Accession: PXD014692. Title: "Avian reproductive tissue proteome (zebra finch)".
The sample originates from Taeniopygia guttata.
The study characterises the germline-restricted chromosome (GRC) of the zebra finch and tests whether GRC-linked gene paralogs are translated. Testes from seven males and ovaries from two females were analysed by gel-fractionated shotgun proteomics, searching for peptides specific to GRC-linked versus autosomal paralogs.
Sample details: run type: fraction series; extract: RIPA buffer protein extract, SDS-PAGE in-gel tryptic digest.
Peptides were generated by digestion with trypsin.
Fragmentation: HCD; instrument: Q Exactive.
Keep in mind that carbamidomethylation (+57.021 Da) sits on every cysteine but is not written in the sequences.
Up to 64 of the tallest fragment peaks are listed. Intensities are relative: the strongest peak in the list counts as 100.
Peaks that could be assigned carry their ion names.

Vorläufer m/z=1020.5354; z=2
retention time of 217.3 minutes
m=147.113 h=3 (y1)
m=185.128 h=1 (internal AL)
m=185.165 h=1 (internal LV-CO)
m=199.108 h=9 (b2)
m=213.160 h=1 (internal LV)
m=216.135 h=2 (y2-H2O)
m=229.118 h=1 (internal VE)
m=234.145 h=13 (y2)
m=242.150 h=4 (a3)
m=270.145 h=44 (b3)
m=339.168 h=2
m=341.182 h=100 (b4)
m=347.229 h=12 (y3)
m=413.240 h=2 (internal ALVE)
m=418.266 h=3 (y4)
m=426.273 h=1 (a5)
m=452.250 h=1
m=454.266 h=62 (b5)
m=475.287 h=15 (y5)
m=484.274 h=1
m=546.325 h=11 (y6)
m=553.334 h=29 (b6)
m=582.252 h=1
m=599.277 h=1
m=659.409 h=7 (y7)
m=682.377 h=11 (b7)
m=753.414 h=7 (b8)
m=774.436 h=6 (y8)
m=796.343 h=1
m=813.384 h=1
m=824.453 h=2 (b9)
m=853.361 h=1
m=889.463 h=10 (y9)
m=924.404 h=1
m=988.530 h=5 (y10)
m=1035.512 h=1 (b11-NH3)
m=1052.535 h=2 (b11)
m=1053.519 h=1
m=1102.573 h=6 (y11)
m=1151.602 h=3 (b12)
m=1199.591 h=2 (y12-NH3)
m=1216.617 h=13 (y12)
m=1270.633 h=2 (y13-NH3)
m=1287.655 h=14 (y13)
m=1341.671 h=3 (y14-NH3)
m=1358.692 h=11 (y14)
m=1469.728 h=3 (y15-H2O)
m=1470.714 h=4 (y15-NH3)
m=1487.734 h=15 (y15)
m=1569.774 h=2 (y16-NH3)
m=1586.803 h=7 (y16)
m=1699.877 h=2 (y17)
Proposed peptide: [Formyl]-VAAALVEAANNVDDLAGALSK [90%]
Modified residues: formylation on the N-terminus
Mass error: +1.3 ppm
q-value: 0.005
Observed mass: 2039.056 Da
Stretches of unproven order: V1-A2